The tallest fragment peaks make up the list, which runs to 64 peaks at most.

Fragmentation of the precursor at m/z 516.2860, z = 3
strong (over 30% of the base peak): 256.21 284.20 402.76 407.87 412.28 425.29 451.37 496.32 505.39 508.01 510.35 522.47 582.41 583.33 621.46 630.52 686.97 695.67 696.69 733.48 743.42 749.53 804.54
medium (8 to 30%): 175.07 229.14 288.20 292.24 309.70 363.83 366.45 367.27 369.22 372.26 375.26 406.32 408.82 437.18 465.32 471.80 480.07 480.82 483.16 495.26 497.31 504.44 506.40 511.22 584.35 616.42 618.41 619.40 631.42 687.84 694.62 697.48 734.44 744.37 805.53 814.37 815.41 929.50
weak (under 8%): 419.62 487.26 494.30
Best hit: (tmtpro)-TVLDAC(cam)SAHIR
Estimated probability: 99%
Lower-ranked matches: none in contention
Mods: a TMTpro tag on the N-terminus and carbamidomethylation on C6
Elemental formula: C59[13C]7H112N18[15N]2O20S
Calculated monoisotopic mass: 1545.8258 Da
Precursor mass error: +6.7 ppm
Explained intensity: 56%
Species: Homo sapiens
Residues the ladder does not order: none
Assigned peaks:
175.07,y1+ +R
288.20,y2+ +I
425.29,y3+ +H
496.32,y4+ +A
583.33,y5+ +S
292.24,y5++
743.42,y6+ +C(cam)
372.26,y6++
814.37,y7+ +A
407.87,y7++
929.50,y8+ +D
465.32,y8++
406.32,b1+ +(tmtpro)-T
505.39,b2+ +V
618.41,b3+ +L
733.48,b4+ +D
804.54,b5+ +A
402.76,b5++
630.52,b9++
686.97,b10++ +I
487.26,b2-H2O+
621.46,b9-H2O++
510.35,p-H2O+++
497.31,y4+ 13C
506.40,b2+ 13C
584.35,y5+ 13C
619.40,b3+ 13C
734.44,b4+ 13C
744.37,y6+ 13C
805.53,b5+ 13C
815.41,y7+ 13C

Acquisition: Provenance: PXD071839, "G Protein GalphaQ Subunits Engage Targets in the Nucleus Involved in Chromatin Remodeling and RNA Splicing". Organism: Homo sapiens. The sample: strain: HEK293A; material: cells; extract: streptavidin pulldown of biotinylated proteins; multiplexed conditions: Galphaq(Q209L)-TurboID, Galphaq(wild type)-TurboID, TurboID-CaaX control. The peptides result from digestion with trypsin. Recorded with CID fragmentation (instrument: Orbitrap Fusion). The fragment scans are low resolution (about ±0.5 m/z).